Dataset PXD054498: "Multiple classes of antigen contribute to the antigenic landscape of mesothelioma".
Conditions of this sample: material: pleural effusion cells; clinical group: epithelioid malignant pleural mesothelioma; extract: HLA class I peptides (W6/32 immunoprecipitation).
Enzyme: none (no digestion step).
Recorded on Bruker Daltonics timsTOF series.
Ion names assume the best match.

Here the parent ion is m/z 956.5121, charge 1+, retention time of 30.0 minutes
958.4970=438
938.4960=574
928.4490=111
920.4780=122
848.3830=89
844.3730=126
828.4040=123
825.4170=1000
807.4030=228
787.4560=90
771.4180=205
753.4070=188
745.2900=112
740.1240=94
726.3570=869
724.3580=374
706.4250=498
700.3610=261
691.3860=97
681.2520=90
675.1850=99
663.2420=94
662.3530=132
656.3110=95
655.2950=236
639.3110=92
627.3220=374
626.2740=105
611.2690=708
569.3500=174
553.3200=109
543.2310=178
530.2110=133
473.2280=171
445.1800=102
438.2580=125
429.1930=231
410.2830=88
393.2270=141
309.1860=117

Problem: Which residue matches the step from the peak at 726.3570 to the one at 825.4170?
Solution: They sit 99.0600 apart, and that matches valine (V) (residue mass 99.0684).

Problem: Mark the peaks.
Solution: y(6) (569.3500) | y(7) +H (706.4250) | b(4) (445.1800) | b(6) +PI (655.2950) | b(7) +A (726.3570) | b(8) +V (825.4170) | b(8)-H2O (807.4030) | a(6) (627.3220) | parent-H2O (938.4960)

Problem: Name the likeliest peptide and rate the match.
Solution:
* YSHGPIAVL, 0.99